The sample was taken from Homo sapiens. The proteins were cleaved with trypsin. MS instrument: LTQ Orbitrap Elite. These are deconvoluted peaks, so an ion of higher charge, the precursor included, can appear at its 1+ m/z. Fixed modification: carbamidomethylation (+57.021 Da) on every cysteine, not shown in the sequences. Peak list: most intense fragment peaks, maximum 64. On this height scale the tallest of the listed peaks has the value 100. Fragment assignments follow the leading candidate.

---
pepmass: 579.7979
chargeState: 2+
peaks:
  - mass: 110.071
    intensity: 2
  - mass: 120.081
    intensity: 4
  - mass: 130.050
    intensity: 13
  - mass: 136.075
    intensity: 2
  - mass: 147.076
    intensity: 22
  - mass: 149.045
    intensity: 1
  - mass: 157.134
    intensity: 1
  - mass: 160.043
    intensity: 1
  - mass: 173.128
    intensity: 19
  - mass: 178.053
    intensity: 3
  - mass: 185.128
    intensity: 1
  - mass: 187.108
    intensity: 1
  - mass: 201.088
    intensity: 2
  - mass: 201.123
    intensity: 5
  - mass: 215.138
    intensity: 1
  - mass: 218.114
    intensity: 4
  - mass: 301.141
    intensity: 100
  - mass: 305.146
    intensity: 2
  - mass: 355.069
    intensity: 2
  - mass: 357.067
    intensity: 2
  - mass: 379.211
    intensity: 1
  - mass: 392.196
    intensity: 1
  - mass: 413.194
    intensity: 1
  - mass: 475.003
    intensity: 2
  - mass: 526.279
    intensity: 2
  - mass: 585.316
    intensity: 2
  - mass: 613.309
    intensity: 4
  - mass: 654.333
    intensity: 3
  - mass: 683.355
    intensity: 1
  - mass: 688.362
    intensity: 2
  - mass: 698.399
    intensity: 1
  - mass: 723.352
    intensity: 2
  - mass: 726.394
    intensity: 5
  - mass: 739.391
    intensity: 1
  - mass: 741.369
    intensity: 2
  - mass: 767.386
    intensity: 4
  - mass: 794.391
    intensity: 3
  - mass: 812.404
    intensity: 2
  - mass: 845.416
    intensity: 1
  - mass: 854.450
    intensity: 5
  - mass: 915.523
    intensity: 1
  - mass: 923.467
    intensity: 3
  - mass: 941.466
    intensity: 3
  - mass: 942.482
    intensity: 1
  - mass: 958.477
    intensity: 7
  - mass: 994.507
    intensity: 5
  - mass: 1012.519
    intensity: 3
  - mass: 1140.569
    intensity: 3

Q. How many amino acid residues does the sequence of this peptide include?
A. 10 residues long.

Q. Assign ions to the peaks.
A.
y1	147.076
y2	218.114
y3	305.146
y8	958.477
b2	201.123
b5	613.309
b6	726.394
b7	854.450
b9	1012.519
y1-NH3	130.050
y2-NH3	201.088
b8-H2O	923.467
b9-H2O	994.507
a2	173.128
a5	585.316
a6	698.399
internal QHI	379.211
internal FQH	413.194
internal IFQH	526.279
immonium H	110.071
immonium F	120.081

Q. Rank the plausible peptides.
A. SIFQHIQSAQ
Estimated probability: 0.99

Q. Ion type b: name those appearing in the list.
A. b2, b5, b6, b7 and b9.

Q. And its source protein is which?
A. Thyroid hormone receptor-associated protein 3 (THRAP3, Q9Y2W1), residues 609 to 618.

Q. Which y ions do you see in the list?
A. y1, y2, y3 and y8.